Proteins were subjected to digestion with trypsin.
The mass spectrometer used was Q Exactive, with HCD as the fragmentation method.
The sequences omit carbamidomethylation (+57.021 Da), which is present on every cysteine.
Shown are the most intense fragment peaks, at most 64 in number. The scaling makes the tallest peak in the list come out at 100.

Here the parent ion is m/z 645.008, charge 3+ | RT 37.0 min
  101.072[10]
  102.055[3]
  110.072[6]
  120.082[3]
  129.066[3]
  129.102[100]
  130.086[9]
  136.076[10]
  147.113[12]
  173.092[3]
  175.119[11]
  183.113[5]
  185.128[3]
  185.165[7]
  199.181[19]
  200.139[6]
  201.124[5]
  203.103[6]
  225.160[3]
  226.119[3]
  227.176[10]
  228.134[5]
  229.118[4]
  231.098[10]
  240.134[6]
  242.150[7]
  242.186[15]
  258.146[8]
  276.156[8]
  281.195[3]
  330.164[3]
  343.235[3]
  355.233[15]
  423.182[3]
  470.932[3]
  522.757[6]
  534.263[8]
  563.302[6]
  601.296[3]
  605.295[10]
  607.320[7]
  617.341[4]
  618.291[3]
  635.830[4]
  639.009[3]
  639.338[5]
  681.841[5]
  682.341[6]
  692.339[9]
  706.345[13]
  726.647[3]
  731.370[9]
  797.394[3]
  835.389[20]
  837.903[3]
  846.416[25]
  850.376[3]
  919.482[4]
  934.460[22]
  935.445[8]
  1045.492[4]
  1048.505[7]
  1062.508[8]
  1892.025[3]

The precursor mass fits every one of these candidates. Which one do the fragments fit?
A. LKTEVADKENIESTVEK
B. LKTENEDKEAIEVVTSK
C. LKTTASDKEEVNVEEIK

Candidate A. In terms of matched b and y ions, the counts are 11 for A, 5 for B and 5 for C.

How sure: 0.99
Matched peaks: 102.055 Imm-E; 129.102 y1-H2O; 130.086 y1-NH3; 147.113 y1; 225.160 b2-NH3; 242.186 b2; 258.146 y2-H2O; 276.156 y2; 330.164 int TEV; 343.235 b3; 563.302 y5; 639.009 precursor-H2O^3; 639.338 precursor-NH3^3; 681.841 y12^2; 682.341 y12^2 isotope; 692.339 y6; 731.370 y13^2; 837.903 y15-NH3^2; 846.416 y15^2; 919.482 y8; 1048.505 y9
Likely co-fragmented peptide: LLQVETASNSAR/2 at m/z 644.85, with 175.119 y1; 227.176 b2; 355.233 b3; 534.263 y5; 605.295 y6; 706.345 y7; 835.389 y8; 934.460 y9